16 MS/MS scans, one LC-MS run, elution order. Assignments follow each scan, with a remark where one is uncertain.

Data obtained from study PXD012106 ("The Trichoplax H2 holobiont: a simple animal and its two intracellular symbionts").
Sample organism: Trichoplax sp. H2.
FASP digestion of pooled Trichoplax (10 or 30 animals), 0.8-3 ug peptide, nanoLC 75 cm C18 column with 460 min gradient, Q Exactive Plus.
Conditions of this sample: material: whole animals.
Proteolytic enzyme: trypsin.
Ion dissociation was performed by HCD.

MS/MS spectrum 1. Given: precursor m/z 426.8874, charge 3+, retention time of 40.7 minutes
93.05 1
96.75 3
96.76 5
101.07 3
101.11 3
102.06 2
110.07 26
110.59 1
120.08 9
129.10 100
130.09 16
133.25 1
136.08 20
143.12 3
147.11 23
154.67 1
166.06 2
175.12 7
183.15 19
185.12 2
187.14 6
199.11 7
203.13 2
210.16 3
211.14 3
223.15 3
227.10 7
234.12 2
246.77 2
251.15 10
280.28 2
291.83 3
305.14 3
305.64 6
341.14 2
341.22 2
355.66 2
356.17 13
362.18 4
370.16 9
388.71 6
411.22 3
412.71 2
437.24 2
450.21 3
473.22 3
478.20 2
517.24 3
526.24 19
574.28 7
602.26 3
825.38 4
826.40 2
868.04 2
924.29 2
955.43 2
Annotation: {"y1 +K": 147.11, "y3 +TY": 411.22, "y4 +Y": 574.28, "y6 +NH": 825.38, "y8 2+ +PE": 526.24, "y1-H2O": 129.10, "y1-NH3": 130.09, "y8-H2O 2+": 517.24, "b2-H2O": 210.16, "b2-NH3": 211.14, "b4-NH3": 437.24, "a1": 101.11, "int. PEN": 341.14, "int. PENH": 478.20, "imm(E)": 102.06, "imm(H)": 110.07, "imm(Y)": 136.08}
Peptide call: KVPENHYTYK 0.90

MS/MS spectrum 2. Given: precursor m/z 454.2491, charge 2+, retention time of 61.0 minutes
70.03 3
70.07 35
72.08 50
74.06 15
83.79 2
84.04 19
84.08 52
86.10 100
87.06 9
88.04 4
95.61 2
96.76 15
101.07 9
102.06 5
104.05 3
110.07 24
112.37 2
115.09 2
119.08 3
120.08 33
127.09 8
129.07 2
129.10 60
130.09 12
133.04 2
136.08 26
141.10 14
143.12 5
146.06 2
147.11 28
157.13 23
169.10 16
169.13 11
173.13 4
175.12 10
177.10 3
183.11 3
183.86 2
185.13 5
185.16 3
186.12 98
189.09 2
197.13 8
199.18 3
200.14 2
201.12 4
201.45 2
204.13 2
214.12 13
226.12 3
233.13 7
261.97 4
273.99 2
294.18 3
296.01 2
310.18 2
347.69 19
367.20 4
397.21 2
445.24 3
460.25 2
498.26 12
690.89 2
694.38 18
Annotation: {"y1 +K": 147.11, "y2 +Y": 310.18, "y3 +S": 397.21, "y4 +T": 498.26, "y6 +PV": 694.38, "y6 2+": 347.69, "b2 +NV": 214.12, "y1-H2O": 129.10, "y1-NH3": 130.09, "a1": 87.06, "a2": 186.12, "prec-H2O 2+": 445.24, "imm(P)": 70.07, "imm(V)": 72.08, "imm(T)": 74.06, "imm(K-NH3)": 84.08, "imm(Y)": 136.08}
Peptide call: NVPVTSYK 0.75

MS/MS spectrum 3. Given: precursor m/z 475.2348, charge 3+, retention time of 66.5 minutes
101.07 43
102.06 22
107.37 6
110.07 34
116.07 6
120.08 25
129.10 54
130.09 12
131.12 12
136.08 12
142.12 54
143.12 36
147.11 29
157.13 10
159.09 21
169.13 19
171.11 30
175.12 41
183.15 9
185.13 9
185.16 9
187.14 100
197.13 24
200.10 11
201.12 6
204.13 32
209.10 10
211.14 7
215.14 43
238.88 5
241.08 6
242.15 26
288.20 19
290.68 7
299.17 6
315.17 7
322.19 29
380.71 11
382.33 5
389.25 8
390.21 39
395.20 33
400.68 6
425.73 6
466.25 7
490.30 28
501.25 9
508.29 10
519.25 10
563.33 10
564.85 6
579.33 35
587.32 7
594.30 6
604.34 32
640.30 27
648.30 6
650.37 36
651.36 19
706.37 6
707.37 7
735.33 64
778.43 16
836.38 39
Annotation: -
Peptide call: unidentified

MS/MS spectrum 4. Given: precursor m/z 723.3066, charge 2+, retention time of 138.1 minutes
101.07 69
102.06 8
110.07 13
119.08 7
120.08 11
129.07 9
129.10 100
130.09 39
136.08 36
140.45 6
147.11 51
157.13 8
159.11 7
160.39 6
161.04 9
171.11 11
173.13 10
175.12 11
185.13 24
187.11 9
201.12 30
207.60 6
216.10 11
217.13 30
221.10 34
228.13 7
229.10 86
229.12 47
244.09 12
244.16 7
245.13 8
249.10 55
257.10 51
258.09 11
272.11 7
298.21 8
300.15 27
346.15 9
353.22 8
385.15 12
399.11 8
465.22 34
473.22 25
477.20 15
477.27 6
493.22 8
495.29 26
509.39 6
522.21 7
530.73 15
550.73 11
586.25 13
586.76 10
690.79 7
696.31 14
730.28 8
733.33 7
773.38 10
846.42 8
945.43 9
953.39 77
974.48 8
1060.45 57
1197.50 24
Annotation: {"y1 +R": 175.12, "y5": 696.31, "y7 +PC(+57.02)": 953.39, "y7 2+": 477.20, "y8 2+ +F": 550.73, "y9 +P": 1197.50, "b2 +(-17.03)-QH": 249.10, "b3 +P": 346.15, "b4 +F": 493.22, "a2": 221.10, "a4": 465.22, "imm(Q)": 101.07, "imm(H)": 110.07, "imm(F)": 120.08, "imm(Y)": 136.08}
Peptide call: (-17.03)-QHPFPC(+57.02)PC(+57.02)TYR 0.50

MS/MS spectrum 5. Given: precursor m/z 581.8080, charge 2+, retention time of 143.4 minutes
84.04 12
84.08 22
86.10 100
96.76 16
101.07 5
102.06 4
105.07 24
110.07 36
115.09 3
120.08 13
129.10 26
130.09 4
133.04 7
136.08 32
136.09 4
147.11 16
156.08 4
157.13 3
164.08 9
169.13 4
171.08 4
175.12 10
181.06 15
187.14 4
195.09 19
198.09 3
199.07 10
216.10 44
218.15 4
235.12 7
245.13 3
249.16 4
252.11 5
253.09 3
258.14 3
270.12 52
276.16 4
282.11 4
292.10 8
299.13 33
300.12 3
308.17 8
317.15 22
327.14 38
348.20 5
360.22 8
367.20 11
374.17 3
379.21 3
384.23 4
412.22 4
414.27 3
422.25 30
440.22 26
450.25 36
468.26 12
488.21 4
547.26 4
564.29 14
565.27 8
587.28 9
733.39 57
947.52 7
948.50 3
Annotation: {"y1 +K": 147.11, "y3 +NV": 360.22, "y6 +PFE": 733.39, "y6 2+": 367.20, "y8 +TL": 947.52, "b2 +SQ": 216.10, "b3 +T": 317.15, "y1-H2O": 129.10, "y1-NH3": 130.09, "b2-H2O": 198.09, "b2-NH3": 199.07, "b3-H2O": 299.13, "b3-NH3": 300.12, "b4-H2O": 412.22, "int. PFE": 374.17, "int. PFEN": 488.21, "int. PFENV": 587.28, "imm(E-H2O)": 84.04, "imm(K-NH3)": 84.08, "imm(L/I)": 86.10, "imm(Q)": 101.07, "imm(E)": 102.06, "imm(F)": 120.08}
Peptide call: SQTLPFENVK 0.75

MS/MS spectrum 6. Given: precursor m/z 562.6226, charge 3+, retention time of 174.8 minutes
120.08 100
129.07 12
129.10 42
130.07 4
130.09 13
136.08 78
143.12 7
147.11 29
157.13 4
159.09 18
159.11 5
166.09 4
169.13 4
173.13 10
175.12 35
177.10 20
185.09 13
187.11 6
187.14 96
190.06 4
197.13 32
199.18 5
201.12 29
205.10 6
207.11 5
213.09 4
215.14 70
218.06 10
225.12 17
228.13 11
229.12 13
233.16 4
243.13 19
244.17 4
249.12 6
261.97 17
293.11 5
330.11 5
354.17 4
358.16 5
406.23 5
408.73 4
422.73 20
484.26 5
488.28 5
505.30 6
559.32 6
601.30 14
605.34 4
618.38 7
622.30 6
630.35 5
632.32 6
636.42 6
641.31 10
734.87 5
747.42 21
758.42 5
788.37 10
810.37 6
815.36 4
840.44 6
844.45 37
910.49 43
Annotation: -
Peptide call: not identified

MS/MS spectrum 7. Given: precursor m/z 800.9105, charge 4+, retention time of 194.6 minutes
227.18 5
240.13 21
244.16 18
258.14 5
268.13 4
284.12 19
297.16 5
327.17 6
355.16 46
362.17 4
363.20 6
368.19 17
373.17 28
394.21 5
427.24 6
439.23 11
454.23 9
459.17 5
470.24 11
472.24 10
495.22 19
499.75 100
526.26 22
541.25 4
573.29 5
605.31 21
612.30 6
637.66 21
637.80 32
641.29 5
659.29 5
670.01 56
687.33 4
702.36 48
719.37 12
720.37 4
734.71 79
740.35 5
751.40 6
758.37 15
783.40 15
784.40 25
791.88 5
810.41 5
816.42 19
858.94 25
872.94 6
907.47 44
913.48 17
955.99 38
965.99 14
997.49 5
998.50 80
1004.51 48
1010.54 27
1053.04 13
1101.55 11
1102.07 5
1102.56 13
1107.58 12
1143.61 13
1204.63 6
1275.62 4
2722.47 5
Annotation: -
Peptide call: not identified

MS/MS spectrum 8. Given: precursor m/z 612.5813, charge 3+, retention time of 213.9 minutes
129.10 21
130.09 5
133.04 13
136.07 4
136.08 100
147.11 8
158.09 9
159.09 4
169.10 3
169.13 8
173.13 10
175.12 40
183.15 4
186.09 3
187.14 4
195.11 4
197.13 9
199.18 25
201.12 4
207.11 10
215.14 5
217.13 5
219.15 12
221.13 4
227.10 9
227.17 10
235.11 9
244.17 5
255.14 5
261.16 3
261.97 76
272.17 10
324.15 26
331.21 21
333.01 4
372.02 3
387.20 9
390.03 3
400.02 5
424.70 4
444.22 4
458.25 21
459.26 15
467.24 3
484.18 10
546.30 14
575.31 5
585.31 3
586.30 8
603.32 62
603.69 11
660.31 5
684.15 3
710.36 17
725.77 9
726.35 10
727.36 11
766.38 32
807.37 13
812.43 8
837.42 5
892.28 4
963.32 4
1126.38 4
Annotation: -
Peptide call: unidentified

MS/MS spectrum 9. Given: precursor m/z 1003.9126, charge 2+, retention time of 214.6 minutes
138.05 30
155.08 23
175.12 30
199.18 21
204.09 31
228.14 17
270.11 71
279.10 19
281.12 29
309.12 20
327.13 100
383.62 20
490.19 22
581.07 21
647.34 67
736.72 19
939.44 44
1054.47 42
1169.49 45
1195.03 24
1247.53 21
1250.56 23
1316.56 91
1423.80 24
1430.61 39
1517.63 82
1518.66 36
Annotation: -
Peptide call: no peptide assigned

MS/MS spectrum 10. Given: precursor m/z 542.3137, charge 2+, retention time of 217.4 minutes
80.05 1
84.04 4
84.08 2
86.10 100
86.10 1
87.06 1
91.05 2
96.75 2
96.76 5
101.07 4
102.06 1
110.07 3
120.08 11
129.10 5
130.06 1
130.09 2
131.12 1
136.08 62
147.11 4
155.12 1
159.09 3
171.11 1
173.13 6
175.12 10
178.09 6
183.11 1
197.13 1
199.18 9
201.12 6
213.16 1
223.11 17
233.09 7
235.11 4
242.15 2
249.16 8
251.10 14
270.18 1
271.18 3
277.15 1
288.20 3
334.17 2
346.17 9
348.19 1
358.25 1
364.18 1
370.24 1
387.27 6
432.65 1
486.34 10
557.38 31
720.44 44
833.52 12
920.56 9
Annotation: -
Peptide call: unidentified

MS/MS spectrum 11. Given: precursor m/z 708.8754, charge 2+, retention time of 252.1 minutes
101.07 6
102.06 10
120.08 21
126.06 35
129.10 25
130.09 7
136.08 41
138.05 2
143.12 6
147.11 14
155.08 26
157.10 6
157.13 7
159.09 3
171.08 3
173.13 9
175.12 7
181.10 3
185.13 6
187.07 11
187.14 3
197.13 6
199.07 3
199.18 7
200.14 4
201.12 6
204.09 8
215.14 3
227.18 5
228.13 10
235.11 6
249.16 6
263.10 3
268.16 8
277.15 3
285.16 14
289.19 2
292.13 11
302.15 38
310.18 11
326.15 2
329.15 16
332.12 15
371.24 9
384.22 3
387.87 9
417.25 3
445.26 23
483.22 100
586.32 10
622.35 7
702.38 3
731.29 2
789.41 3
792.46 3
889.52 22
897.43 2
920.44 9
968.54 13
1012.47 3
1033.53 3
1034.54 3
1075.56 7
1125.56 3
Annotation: {"y1 +R": 175.12, "y3 +LE": 417.25, "y6 +GLD": 702.38, "y7 +S": 789.41, "y8 +M": 920.44, "y9 +L": 1033.53, "b2 +GV": 157.10, "b3 +Q": 285.16, "b4 +V": 384.22, "a2": 129.10, "imm(Q)": 101.07, "imm(E)": 102.06}
Peptide call: GVQVLMSGLDLER 0.75; LNNDKGSTAVQAAK 0.05
More than one peptide fits the precursor and some of the fragments.

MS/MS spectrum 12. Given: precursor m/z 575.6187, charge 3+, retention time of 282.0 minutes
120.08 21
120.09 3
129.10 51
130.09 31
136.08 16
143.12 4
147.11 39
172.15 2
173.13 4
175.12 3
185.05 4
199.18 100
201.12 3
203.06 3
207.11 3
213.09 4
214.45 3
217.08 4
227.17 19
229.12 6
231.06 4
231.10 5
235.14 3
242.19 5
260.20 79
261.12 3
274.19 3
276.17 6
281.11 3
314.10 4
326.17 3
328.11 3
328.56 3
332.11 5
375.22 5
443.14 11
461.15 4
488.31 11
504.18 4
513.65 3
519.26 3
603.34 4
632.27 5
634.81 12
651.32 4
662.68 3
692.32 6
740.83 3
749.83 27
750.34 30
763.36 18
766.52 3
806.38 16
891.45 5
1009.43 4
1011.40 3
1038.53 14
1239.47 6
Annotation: -
Peptide call: none found

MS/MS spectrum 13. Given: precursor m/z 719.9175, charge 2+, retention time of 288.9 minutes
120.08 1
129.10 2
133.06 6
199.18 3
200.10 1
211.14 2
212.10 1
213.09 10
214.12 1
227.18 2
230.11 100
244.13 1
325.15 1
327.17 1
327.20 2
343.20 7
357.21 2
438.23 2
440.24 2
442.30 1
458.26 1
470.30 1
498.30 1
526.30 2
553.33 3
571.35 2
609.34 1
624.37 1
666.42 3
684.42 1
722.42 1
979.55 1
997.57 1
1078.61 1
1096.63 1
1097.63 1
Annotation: -
Peptide call: no peptide assigned

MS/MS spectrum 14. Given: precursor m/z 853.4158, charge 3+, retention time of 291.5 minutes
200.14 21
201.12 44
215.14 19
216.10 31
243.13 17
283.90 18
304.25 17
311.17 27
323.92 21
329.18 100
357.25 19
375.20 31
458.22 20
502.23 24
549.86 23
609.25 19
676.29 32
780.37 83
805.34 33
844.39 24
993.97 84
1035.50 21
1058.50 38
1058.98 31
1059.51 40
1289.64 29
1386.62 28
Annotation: -
Peptide call: not identified

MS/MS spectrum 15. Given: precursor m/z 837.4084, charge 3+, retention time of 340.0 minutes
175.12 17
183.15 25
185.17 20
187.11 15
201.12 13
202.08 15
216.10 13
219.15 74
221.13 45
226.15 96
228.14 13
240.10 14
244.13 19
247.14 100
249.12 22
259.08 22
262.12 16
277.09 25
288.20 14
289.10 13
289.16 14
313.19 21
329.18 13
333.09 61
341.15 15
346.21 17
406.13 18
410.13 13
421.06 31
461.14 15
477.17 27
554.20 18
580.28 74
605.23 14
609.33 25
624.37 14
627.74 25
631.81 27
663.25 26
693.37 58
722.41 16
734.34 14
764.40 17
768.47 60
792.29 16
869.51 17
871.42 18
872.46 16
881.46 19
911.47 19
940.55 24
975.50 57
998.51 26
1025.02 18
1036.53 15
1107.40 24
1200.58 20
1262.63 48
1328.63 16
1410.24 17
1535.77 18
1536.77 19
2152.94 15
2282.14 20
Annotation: -
Peptide call: no peptide assigned

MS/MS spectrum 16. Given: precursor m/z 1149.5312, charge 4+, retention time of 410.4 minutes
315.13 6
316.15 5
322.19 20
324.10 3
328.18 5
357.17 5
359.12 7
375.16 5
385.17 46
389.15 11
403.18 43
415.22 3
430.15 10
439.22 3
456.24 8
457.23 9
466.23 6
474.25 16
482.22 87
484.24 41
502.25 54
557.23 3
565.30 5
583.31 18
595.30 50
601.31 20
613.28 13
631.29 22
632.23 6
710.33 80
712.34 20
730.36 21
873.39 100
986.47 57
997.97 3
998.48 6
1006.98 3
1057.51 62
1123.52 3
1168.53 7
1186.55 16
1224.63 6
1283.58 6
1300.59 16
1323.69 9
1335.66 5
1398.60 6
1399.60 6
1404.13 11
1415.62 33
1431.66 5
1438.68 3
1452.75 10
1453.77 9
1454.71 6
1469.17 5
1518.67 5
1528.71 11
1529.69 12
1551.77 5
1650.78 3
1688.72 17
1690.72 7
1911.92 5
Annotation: -
Peptide call: no confident match